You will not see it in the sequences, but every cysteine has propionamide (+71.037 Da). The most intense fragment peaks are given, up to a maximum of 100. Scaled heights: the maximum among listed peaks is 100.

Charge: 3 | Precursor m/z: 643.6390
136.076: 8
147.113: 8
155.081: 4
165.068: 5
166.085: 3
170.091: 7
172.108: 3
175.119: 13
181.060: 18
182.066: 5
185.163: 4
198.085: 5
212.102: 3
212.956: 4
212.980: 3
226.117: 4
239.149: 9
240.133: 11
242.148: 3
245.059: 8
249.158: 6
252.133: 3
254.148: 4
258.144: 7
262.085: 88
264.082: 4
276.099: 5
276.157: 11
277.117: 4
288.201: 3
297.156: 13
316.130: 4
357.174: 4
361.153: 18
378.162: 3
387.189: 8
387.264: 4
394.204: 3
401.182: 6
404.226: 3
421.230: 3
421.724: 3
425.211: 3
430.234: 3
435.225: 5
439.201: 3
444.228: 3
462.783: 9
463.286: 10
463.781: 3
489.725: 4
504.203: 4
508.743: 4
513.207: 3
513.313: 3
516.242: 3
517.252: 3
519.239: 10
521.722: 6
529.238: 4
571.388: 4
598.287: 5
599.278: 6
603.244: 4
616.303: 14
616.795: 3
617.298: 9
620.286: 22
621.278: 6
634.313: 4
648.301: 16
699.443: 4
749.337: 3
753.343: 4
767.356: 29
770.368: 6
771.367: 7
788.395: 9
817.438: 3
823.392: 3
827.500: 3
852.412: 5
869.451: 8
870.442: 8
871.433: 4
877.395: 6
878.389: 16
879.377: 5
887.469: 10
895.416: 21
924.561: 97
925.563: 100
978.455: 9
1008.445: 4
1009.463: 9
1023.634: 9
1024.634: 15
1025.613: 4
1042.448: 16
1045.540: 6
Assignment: QKFETPGVM[Oxidation]QFTNEEK
Reliability: very high
Also possible: none in contention
Chemical formula: C84H129N21O29S
Mass error: -1.8 ppm
Explained intensity: 35%
Bonds covered: 10 of 15
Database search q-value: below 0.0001
Observed mass: 1927.895 Da
Stretches of unproven order: Q1-F3, E4-T5, P6-G7, N13-E14
Annotation: 147.113 is y1; 239.149 is b2-H2O; 240.133 is b2-NH3; 254.148 is internal-PGV; 258.144 is y2-H2O; 276.157 is y2; 378.162 is internal-FET; 387.189 is y3-H2O; 401.182 is internal-PGVM[Oxidation]; 404.226 is b3; 435.225 is b8-H2O(2+); 439.201 is y7-H2O(2+); 444.228 is b8(2+); 489.725 is y8-CH4SO(2+); 508.743 is b9-H2O(2+); 513.207 is y8-NH3(2+); 516.242 is b4-NH3; 519.239 is y4; 521.722 is y8(2+); 616.303 is b5-H2O; 617.298 is b5-NH3; 620.286 is y5; 634.313 is b5; 648.301 is y11(2+); 749.337 is y6-H2O; 767.356 is y6; 770.368 is b7-H2O; 771.367 is b7-NH3; 788.395 is b7; 869.451 is b8-H2O; 870.442 is b8-NH3; 877.395 is y7-H2O; 878.389 is y7-NH3; 887.469 is b8; 895.416 is y7; 978.455 is y8-CH4SO; 1042.448 is y8
Probably co-isolated: NM[Oxidation]VPQQALVIR/2 at m/z 642.86, with 175.119 is y1; 262.085 is b2; 288.201 is y2; 361.153 is b3; 571.388 is y5; 924.561 is y8; 1023.634 is y9

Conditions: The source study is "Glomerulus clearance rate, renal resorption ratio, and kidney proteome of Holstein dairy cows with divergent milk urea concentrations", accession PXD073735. The sample is from Bos taurus. Sample conditions: strain: German Holstein; material: kidney cortex and medulla; medium: total mixed ration, 15% crude protein. Digestion was done with trypsin. Measurements were performed with Q Exactive HF as the instrument.